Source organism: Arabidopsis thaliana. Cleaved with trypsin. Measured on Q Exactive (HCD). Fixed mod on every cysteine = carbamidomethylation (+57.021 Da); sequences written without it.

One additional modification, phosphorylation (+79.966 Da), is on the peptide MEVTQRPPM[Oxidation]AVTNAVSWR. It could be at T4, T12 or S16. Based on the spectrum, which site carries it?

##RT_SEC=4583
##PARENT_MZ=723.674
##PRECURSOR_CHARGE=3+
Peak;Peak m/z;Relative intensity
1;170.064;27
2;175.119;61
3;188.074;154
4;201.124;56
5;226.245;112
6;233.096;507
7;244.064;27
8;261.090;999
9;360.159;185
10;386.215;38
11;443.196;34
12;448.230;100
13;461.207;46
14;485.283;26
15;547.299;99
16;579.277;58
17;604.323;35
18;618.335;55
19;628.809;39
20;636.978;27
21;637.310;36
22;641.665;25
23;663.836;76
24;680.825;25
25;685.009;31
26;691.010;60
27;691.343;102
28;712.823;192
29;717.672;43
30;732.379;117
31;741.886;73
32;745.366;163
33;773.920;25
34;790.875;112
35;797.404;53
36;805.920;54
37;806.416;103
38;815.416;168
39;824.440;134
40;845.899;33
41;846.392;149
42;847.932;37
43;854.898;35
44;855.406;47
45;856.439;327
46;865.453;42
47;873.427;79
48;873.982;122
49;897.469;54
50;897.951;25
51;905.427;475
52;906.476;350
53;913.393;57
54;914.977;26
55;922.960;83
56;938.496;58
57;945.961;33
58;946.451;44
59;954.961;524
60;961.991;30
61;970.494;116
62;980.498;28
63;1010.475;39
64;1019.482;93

Modification site T12, peptide MEVTQRPPM[Oxidation]AVT[Phospho]NAVSWR. Placement on T12 fits y_3+ at 448.230, y_4+ at 547.299 and y_6+ at 732.379; placement on S16 does not. y_12++ at 712.823, b_6+ at 745.366 and y_13++ at 790.875 will fit T12 but will not fit T4.

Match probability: 0.99
Labelled peaks: y_1+ (175.119), internal VT (201.124), a_2+ (233.096), b_2+ (261.090), b_3+ (360.159), internal TQR (386.215), b_4-H2O+ (443.196), y_3+ (448.230), b_4+ (461.207), internal VTQR (485.283), y_4+ (547.299), b_10++ (579.277), y_5+ (618.335), b_11++ (628.809), y_16+++ (636.978), y_16+++ isotope (637.310), y_12-H3PO4++ (663.836), y_12-CH4SO++ (680.825), p-H3PO4+++ (691.010), p-H3PO4+++ isotope (691.343), y_12++ (712.823), p-H2O+++ (717.672), y_6+ (732.379), y_13-H3PO4++ (741.886), b_6+ (745.366), y_13++ (790.875), y_14-H3PO4++ (805.920), y_14-H3PO4++ isotope (806.416), y_7-H3PO4+ (815.416), y_14-H2O++ (845.899), y_14-NH3++ (846.392), y_14++ (854.898), y_14++ isotope (855.406), y_15-H3PO4++ (856.439), y_15-CH4SO++ (873.427), y_15++ (905.427), y_7+ (913.393), y_16-CH4SO++ (922.960), y_16-H2O++ (945.961), y_16-NH3++ (946.451), y_16++ (954.961), y_17-H3PO4++ (970.494), y_17-H2O++ (1010.475), y_17++ (1019.482)